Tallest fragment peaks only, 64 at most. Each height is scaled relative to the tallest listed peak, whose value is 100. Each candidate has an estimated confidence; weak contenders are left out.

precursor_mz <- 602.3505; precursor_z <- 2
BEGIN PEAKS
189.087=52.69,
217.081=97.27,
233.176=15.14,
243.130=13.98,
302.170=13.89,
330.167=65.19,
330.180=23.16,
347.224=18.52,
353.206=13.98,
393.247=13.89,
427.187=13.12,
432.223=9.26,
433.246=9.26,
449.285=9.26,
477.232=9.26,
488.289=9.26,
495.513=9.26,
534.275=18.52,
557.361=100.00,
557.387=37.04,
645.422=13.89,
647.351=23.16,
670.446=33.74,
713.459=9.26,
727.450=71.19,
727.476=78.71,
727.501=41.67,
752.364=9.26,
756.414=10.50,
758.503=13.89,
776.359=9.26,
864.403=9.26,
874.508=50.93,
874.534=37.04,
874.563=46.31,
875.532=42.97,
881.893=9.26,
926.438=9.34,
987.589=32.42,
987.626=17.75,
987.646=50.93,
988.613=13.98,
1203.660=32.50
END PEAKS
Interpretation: SELFGIPISIK (near certain, 99%)
Modified residues: none; Molecular formula: C57H94N12O16; Monoisotopic mass: 1202.6911 Da; Backbone bonds with an ion: 6 of 10; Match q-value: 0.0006; Protein match: Amidase domain-containing protein (T265_08819, A0A074ZCD3); Location: 103-113; Measured neutral mass: 1202.686 Da; Residues whose order the peaks leave open: S1-E2, P7-I8, S9-K11
Ion assignments:
| m/z | ion |
|---|---|
| 189.09 | a2 |
| 217.08 | b2 |
| 302.17 | a3 |
| 330.17 | b3 |
| 347.22 | y3 |
| 477.23 | b4 |
| 557.36 | y5 |
| 647.35 | b6 |
| 670.45 | y6 |
| 727.48 | y7 |
| 874.53 | y8 |
| 987.63 | y9 |

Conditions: Sample from Opisthorchis viverrini. Experimental condition: material: extracellular vesicles pelleting at 15,000 g (microvesicles); extract: EV cargo (luminal) proteins. The proteins had been digested by trypsin. The spectra were recorded on TripleTOF 6600.